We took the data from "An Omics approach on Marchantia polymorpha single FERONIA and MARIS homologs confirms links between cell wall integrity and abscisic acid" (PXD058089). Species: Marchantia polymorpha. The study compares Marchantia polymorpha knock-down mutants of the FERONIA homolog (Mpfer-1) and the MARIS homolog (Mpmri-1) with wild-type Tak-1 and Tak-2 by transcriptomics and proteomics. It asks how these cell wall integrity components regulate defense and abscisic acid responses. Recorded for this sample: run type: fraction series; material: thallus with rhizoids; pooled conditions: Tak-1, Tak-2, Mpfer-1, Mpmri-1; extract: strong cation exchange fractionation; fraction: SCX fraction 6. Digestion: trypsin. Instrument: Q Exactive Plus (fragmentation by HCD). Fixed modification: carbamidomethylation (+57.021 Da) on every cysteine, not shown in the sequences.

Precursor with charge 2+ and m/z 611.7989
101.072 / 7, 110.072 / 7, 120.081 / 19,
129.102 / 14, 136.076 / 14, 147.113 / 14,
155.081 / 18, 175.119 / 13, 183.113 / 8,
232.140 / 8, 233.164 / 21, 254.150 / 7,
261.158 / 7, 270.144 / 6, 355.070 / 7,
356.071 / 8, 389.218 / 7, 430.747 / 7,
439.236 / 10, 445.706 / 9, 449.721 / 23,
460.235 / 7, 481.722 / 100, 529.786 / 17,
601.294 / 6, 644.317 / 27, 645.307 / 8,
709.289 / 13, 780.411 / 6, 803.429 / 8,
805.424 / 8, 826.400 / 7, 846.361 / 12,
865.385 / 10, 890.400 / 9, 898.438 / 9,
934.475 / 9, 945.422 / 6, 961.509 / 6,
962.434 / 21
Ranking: {"FLPGVSNM[Oxidation]EGR": "98%"}
Calculated monoisotopic mass: 1221.5812 Da; Share of listed intensity explained: 52%; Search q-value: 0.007; Observed mass: 1221.583 Da; Order not fixed by the main ion series: F1-L2, G4-V5, S6-E9
Ions assigned:
| m/z | ion |
|---|---|
| 175.119 | y1 +R |
| 232.140 | y2 +G |
| 709.289 | y6 |
| 865.385 | y8 +GV |
| 962.434 | y9 +P |
| 481.722 | y9²⁺ |
| 261.158 | b2 +FL |
| 898.438 | y9-CH4SO |
| 449.721 | y9-CH4SO²⁺ |
| 233.164 | a2 |
| 155.081 | internal PG |
| 254.150 | internal PGV |
| 120.081 | immonium F |